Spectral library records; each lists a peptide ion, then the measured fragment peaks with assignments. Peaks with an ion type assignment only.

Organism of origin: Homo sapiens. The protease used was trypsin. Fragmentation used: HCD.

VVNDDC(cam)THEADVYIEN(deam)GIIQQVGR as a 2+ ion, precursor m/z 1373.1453
BEGIN PEAKS
175.119(7) y1;
232.140(10) y2;
331.208(8) y3;
345.103(5) int(NDD);
444.169(4) int(VNDD);
459.265(5) y4;
514.172(4) int(DC(cam)TH);
587.323(9) y5;
700.407(12) y6;
870.515(100) y8;
985.541(24) y9;
1070.419(21) b9;
1097.549(3) y10-NH3;
1114.583(25) y10;
1227.667(21) y11;
1256.483(28) b11;
1390.729(25) y12;
1489.795(14) y13;
1675.861(13) y15;
1804.904(13) y16;
1875.759(12) b16
END PEAKS
Est. probability: 0.99

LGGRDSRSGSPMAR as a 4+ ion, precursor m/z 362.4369
BEGIN PEAKS
158.093(6) y1-NH3;
175.119(23) y1;
229.129(5) y2-NH3;
237.628(9) y4²⁺;
246.156(24) y2;
271.152(2) int(GGR);
371.701(3) b7²⁺;
377.197(15) y3;
386.178(15) int(GGRD);
426.210(3) y12³⁺;
435.213(6) b9-NH3²⁺;
443.730(3) b9²⁺;
445.218(100) y13³⁺;
457.222(3) y4-NH3;
474.737(31) y9²⁺;
478.239(8) b10-H2O²⁺;
487.244(24) b10²⁺;
499.262(3) b5;
532.251(13) y10²⁺;
618.303(4) y6;
705.335(6) y7
END PEAKS
Est. probability: 0.99

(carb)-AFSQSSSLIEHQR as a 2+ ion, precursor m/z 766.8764
BEGIN PEAKS
110.071(26) imm(H);
120.081(100) imm(F);
175.119(30) y1;
216.097(9) int(SQ);
262.119(47) b2;
303.177(13) y2;
331.140(26) b3-H2O;
349.151(23) b3;
440.235(35) y3;
528.772(11) y9²⁺;
569.275(73) y4;
584.280(9) y10-NH3²⁺;
592.802(10) y10²⁺;
633.258(10) b6-H2O;
636.321(81) y11²⁺;
682.360(39) y5;
701.336(26) y12-NH3²⁺;
709.857(61) y12²⁺;
758.358(33) parent-NH3²⁺;
795.440(12) y6;
882.472(37) y7;
969.509(48) y8;
1056.542(98) y9;
1271.615(26) y11
END PEAKS
Est. probability: 0.99